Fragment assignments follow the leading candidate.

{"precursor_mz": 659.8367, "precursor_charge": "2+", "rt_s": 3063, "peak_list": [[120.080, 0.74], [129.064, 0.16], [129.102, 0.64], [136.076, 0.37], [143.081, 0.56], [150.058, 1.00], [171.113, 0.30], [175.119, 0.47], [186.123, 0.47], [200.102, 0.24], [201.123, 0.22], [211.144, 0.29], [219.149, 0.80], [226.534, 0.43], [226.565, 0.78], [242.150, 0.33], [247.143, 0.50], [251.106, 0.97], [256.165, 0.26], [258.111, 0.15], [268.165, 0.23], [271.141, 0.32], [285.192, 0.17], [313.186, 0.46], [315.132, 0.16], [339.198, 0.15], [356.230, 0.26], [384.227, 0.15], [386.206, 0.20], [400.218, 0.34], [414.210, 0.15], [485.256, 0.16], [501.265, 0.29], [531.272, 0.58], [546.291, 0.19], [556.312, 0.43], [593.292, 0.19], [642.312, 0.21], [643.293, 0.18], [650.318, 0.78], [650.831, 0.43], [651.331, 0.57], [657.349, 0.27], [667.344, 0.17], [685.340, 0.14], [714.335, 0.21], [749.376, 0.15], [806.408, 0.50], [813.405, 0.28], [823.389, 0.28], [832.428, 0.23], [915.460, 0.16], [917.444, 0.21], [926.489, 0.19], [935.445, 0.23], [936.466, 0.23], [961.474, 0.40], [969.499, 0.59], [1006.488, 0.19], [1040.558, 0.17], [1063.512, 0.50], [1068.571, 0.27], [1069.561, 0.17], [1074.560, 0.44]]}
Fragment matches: 150.058 (y1) | 251.106 (y2) | 650.318 (y6) | 969.499 (b11) | 651.331 (p-NH3++) | 143.081 (b2) | 1063.512 (y11) | 806.408 (y8) | 313.186 (b4) | 650.831 (p-H2O++) | 400.218 (internal VGKD) | 242.150 (internal ALG) | 1068.571 (b12) | 356.230 (a5) | 256.165 (b3) | 935.445 (y9) | 917.444 (y9-H2O) | 593.292 (y5) | 1006.488 (y10) | 285.192 (a4) | 485.256 (b11++) | 315.132 (internal GAEG) | 749.376 (y7) | 384.227 (b5)
Suggested sequence: AALGAEGVGKDVTM (prob. 0.99)
Mods: none | Calculated monoisotopic mass: 1317.6599 Da | Precursor mass error: -0.8 ppm | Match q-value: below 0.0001 | Neutral mass: 1317.659 Da | Residues the ladder does not order: K10-D11

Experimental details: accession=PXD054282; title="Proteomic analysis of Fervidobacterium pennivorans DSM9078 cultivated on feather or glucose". This one is from Fervidobacterium pennivorans DSM 9078. Recorded for this sample: strain: DSM 9078; genome: CP003260. Proteins were subjected to digestion with trypsin. Instrument of acquisition: Orbitrap Exploris 480.